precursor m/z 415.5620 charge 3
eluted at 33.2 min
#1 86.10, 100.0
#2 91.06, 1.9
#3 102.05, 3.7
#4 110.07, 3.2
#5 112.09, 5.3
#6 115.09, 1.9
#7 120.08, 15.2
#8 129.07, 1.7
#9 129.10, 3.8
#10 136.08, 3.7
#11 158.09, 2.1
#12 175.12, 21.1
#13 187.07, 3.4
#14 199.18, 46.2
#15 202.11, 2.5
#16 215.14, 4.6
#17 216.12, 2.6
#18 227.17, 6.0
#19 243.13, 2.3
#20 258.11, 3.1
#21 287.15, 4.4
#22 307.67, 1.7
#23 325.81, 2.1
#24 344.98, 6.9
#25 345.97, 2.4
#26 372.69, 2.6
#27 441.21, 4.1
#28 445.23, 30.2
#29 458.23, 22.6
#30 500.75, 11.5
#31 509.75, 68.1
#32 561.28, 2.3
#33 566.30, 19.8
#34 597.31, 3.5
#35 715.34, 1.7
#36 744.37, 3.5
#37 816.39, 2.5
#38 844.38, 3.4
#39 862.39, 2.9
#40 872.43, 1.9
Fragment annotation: 175.12 is y1, 458.23 is y4, 307.67 is y5(2+), 445.23 is y8(2+), 509.75 is y9(2+), 566.30 is y10(2+), 227.17 is b2, 158.09 is y1-NH3, 441.21 is y4-NH3, 597.31 is y5-NH3, 744.37 is y6-NH3, 372.69 is y6-NH3(2+), 872.43 is y8-NH3, 500.75 is y9-H2O(2+), 199.18 is a2, 129.07 is internal-GA, 187.07 is internal-EG, 215.14 is internal-IE-CO, 243.13 is internal-IE, 258.11 is internal-EGA, 86.10 is immonium L/I, 102.05 is immonium E, 112.09 is immonium R-NH3, 120.08 is immonium F
Sequence: LIEGAFRPGER
Assignment confidence: very high, 99%
Precursor error: -2.5 ppm
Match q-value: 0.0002
Species: Nitrospira moscoviensis
Order not fixed by the main ion series: G4-F6, P8-E10

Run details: Sampled organism(s): Nitrospira moscoviensis. Conditions of this sample: run type: fraction series; strain: M-1; genome: NZ_CP011801.1; material: cells; medium: NOB mineral salts medium with nitrite; setting: membrane bioreactor, steady state; extract: soluble protein fraction, high pH reversed-phase fractionated; fraction: high pH fraction 5. Digestion: trypsin. Recorded on Q Exactive.